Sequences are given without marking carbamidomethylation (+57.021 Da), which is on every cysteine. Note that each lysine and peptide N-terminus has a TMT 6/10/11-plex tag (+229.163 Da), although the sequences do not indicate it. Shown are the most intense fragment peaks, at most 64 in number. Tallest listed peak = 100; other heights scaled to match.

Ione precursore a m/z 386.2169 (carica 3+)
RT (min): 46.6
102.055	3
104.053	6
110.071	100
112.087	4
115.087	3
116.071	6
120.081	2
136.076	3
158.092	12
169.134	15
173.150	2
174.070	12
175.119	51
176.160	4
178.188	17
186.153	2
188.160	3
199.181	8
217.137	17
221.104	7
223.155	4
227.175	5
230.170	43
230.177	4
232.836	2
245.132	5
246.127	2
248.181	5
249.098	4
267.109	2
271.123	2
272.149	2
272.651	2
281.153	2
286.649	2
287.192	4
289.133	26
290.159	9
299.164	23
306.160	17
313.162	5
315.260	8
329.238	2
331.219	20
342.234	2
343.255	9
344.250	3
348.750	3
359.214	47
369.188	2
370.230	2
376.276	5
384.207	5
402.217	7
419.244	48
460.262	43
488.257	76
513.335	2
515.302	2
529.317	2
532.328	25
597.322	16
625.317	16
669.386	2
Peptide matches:
1. EEHILMR	99%
Calculated monoisotopic mass: 1155.6273 Da | Precursor error: +1.3 ppm | Cleavages seen: 6 of 6 | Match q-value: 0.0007 | Protein match: Inositol 1,4,5-triphosphate receptor associated 1 (IRAG1, Q9Y6F6) | Location: 448-454 | Taxon: Homo sapiens | Measured neutral mass: 1155.629 Da | Residues whose order the peaks leave open: none
Assignments: 175.119 y1 | 306.160 y2 | 419.244 y3 | 532.328 y4 | 669.386 y5 | 359.214 b1 | 488.257 b2 | 625.317 b3 | 313.162 b3^2+ | 158.092 y1-NH3 | 289.133 y2-NH3 | 402.217 y3-NH3 | 515.302 y4-NH3 | 331.219 a1 | 460.262 a2 | 597.322 a3 | 199.181 internal-IL-CO | 217.137 internal-LM-CO | 227.175 internal-IL | 245.132 internal-LM | 249.098 internal-EH-H2O | 267.109 internal-EH | 102.055 immonium E | 104.053 immonium M | 110.071 immonium H | 112.087 immonium R-NH3 | 230.170 tag ion

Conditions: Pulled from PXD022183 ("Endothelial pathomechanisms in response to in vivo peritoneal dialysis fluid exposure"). Biological source: Homo sapiens. Peptides were produced with trypsin as the protease. Spectra from Q Exactive, fragmentation method HCD.